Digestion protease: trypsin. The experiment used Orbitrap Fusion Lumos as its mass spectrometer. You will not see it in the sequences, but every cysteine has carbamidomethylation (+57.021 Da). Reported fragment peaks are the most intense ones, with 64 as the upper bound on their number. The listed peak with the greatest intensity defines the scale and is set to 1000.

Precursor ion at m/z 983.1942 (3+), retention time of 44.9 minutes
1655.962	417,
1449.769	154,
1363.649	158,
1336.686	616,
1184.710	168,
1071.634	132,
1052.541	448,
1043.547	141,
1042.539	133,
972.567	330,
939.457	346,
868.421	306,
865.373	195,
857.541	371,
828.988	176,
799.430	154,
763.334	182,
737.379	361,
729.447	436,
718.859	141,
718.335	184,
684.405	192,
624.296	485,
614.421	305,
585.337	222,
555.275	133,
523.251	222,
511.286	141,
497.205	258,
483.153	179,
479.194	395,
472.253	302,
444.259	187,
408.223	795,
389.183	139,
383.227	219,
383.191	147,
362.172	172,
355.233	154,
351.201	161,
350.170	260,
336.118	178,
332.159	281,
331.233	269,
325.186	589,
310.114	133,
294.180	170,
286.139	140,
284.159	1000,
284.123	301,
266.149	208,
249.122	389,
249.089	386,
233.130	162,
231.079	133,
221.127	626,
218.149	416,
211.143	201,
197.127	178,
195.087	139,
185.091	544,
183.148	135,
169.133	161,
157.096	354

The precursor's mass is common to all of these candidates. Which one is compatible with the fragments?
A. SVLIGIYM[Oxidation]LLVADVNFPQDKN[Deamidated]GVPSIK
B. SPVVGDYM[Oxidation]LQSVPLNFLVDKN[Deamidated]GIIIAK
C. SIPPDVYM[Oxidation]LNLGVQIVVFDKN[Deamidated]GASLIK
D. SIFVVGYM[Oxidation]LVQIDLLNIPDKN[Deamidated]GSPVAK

SPVVGDYM[Oxidation]LQSVPLNFLVDKN[Deamidated]GIIIAK (B). Matched b and y ions per candidate: 0 for A, 15 for B, 0 for C and 1 for D.

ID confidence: 0.98
Peak assignments: 284.159 b(3); 325.186 int PLN; 185.091 b(2); 729.447 y(7); 1655.962 y(15); 218.149 y(2); 857.541 y(8); 157.096 a(2); 972.567 y(9); 614.421 y(6); 472.253 int PLNF; 331.233 y(3); 585.337 int PLNFL; 383.227 b(4); 266.149 b(3)-H2O; 865.373 b(8); 684.405 int PLNFLV; 718.335 b(7); 483.153 int GDYM[Oxidation]; 336.118 int GDY; 1184.710 y(11); 355.233 a(4); 286.139 int N[Deamidated]GI; 389.183 int M[Oxidation]LQ; 555.275 b(6); 1071.634 y(10)